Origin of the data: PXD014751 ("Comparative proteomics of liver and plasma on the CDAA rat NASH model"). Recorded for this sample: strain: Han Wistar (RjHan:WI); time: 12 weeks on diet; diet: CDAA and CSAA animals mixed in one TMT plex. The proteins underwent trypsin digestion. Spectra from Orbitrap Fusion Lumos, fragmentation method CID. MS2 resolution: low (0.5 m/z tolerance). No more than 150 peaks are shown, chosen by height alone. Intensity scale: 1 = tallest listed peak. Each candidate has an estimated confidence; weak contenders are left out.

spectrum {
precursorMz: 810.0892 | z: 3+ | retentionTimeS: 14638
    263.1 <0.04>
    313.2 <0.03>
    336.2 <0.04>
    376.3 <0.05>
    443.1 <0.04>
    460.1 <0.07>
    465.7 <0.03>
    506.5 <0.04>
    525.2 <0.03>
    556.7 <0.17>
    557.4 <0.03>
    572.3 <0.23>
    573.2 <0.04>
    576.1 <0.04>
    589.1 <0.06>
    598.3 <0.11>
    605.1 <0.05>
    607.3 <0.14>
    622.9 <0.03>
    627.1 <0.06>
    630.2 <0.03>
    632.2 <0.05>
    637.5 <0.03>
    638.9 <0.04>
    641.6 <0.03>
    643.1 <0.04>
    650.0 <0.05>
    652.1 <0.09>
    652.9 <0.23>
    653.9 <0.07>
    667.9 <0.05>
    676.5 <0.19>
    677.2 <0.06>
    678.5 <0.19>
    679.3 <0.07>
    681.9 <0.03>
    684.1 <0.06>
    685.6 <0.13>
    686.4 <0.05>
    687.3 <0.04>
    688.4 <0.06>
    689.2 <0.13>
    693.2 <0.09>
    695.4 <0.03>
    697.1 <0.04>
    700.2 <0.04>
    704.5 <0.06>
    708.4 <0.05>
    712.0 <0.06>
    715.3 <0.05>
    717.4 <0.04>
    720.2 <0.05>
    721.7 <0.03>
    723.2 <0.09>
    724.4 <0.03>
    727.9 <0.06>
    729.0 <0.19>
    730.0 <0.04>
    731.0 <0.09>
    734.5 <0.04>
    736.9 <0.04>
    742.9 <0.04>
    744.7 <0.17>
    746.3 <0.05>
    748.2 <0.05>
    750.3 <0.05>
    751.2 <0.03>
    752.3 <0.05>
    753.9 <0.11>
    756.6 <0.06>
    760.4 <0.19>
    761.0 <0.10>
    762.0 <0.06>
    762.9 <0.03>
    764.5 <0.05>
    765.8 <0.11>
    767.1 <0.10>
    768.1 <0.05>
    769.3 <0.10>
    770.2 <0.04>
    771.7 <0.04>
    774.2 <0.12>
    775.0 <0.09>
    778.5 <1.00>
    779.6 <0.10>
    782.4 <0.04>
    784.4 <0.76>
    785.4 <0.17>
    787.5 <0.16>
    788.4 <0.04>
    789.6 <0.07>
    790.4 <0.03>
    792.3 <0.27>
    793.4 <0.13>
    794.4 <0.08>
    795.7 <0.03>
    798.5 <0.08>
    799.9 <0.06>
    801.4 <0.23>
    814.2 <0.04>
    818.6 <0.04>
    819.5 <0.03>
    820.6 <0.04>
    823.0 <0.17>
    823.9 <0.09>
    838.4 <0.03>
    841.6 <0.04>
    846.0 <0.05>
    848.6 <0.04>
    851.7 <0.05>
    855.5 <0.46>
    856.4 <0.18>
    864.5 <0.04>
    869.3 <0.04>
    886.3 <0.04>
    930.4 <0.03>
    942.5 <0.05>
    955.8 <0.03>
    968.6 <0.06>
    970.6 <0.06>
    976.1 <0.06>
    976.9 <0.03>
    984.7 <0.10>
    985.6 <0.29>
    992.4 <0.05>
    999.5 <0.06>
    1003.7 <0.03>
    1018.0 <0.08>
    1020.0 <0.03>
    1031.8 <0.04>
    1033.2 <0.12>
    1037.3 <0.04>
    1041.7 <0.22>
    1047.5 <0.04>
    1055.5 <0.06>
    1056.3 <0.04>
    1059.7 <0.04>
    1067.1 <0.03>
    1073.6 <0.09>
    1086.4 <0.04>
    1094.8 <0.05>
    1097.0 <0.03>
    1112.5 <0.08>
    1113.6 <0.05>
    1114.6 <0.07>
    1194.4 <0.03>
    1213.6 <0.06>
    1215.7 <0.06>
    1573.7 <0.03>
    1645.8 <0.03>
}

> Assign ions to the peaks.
[(572.3, "b3"), (573.2, "b3 isotope"), (598.3, "b10-H2O++"), (607.3, "b10++"), (678.5, "b11-H2O++"), (731.0, "b12++"), (778.5, "b13-H2O++"), (784.4, "y7 or b5"), (787.5, "b13++"), (823.0, "b14++"), (855.5, "y8"), (856.4, "y8 isotope"), (942.5, "b7"), (968.6, "y9"), (999.5, "b8"), (1041.7, "b18++"), (1112.5, "b9"), (1113.6, "b9 isotope"), (1213.6, "b10"), (1215.7, "y11"), (1573.7, "b13")]

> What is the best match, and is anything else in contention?
(tmt)-NVEPDGTGLTC(cam)SLAPNILSQL, probability 0.99

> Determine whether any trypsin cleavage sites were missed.
Missed sites: 0.

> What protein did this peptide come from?
Peroxiredoxin-5, mitochondrial (Prdx5, Q9R063), residues 193 to 213.

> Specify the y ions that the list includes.
y8, y9 and y11.

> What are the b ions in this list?
b3, b7, b8, b9, b10, b12, b13, b14 and b18.